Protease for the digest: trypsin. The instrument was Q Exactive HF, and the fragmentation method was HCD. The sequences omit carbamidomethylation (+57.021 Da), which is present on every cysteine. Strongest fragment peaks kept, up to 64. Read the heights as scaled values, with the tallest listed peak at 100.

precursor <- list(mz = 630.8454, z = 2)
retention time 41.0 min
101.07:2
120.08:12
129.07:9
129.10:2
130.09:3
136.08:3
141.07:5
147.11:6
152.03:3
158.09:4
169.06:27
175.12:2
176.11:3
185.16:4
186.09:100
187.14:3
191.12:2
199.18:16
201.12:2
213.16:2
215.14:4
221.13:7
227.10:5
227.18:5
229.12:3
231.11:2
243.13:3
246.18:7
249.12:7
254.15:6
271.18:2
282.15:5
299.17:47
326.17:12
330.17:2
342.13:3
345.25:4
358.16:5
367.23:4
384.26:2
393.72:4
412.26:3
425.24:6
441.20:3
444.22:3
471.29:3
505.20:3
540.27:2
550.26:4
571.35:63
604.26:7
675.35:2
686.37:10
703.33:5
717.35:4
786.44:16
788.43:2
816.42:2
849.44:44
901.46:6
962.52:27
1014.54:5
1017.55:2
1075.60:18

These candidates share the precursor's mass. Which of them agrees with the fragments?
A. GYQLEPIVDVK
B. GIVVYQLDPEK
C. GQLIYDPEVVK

It is C, GQLIYDPEVVK. b and y ion matches: 2 for A, 1 for B and 11 for C.

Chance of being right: 99%
Peak annotations: y1 +K 147.11, y2 +V 246.18, y3 +V 345.25, y5 +PE 571.35, y6 +D 686.37, y7 +Y 849.44, y8 +I 962.52, y9 +L 1075.60, b2 +GQ 186.09, b3 +L 299.17, b4 +I 412.26, y1-H2O 129.10, y1-NH3 130.09, b2-NH3 169.06, b3-NH3 282.15, a2 158.09, a3 271.18, a4 384.26, int(LI-CO) 199.18, int(EV-CO) 201.12, int(PE) 227.10, int(LI) 227.18, int(EV) 229.12, int(PEV) 326.17, int(DPE) 342.13, int(PEVV) 425.24, int(DPEV) 441.20, int(YDPE) 505.20, Imm-Q 101.07, Imm-Y 136.08